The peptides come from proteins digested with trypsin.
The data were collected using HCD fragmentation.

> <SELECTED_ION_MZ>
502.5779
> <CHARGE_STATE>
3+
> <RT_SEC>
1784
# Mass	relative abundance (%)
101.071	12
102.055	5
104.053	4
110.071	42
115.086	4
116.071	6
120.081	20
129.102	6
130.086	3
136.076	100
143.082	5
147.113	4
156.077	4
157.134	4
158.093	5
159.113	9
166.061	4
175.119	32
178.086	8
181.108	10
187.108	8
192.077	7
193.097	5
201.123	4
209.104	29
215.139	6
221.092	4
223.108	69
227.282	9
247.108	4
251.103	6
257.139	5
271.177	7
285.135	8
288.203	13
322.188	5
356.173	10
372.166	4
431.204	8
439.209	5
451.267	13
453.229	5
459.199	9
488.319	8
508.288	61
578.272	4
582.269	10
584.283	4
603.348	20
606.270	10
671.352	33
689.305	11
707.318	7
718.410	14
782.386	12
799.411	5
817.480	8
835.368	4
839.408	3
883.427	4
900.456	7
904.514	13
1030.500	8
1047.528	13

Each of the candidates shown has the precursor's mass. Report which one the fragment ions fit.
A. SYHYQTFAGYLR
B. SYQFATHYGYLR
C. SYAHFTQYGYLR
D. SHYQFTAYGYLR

Best fit: C
Matched b and y ions by option: 5 for A, 7 for B, 13 for C and 6 for D.

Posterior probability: 0.99
Ions assigned: 101.071 = immonium Q, 110.071 = immonium H, 120.081 = immonium F, 136.076 = immonium Y, 158.093 = y1-NH3, 175.119 = y1, 181.108 = internal AH-CO, 193.097 = internal YG-CO, 209.104 = internal AH, 221.092 = internal YG, 223.108 = a2, 251.103 = b2, 257.139 = internal HF-CO, 271.177 = y2-NH3, 285.135 = internal HF, 288.203 = y2, 356.173 = internal AHF, 372.166 = internal YAH, 431.204 = a4, 451.267 = y3, 459.199 = b4, 508.288 = y4, 578.272 = a5, 584.283 = y9-NH3^2, 606.270 = b5, 671.352 = y5, 689.305 = b6-H2O, 707.318 = b6, 782.386 = y6-NH3, 799.411 = y6, 835.368 = b7, 883.427 = y7-NH3, 900.456 = y7, 1030.500 = y8-NH3, 1047.528 = y8